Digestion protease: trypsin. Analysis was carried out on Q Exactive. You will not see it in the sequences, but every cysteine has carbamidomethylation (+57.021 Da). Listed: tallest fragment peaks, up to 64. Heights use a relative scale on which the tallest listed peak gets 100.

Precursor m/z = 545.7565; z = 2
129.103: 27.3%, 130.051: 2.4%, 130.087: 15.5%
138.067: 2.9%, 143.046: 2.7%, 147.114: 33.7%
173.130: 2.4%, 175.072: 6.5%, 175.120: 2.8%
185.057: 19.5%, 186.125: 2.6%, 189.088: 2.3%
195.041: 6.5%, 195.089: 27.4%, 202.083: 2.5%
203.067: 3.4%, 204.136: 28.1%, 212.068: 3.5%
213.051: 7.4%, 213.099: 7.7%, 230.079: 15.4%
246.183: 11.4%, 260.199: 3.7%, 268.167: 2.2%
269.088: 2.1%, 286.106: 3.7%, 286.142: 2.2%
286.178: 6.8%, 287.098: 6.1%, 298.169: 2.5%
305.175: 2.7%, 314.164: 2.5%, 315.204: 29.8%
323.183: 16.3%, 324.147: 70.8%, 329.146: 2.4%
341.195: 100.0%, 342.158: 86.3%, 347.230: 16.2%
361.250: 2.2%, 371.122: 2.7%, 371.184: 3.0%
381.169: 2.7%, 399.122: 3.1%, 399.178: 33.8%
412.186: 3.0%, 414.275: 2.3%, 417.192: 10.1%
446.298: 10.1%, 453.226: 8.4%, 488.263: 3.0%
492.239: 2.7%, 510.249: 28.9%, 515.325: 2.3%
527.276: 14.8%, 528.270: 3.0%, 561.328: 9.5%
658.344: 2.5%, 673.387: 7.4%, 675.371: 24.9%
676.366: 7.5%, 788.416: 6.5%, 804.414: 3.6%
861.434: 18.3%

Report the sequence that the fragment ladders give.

A precursor at m/z 545.7565 with charge 2+ means a neutral mass of 1089.498 Da.

We read the y series from the C-terminus, starting from water plus a proton (19.018):
y1 147.114: +128.096 = K
y2 246.183: +99.069 = V
y3 347.230: +101.047 = T
y4 446.298: +99.068 = V
y5 561.328: +115.030 = D
y6 675.371: +114.043 = N
y7 804.414: +129.043 = E
y8 861.434: +57.020 = G
Step from the last y ion to MH+: 229.07 = perhaps D + N (order unknown)

b series read N-terminus first; origin at a proton (1.007):
b2 230.079: +229.072 = perhaps D + N (order unknown)
b3 287.098: +57.019 = G

What the steps support is [229.072]GENDVTVK; they leave the rest open.

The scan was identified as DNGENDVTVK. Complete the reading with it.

DN accounts for the 229.072 gap (calc. 229.070).
The peptide's calculated mass is 1089.494 Da.

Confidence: 99%
Annotation: 129.10 (y1-18), 130.09 (y1-17), 147.11 (y1), 202.08 (a2), 212.07 (b2-18), 213.05 (b2-17), 230.08 (b2), 246.18 (y2), 269.09 (b3-18), 287.10 (b3), 329.15 (internal NDV), 347.23 (y3), 399.12 (b4-17), 446.30 (y4), 561.33 (y5), 658.34 (y6-17), 675.37 (y6), 804.41 (y7), 861.43 (y8)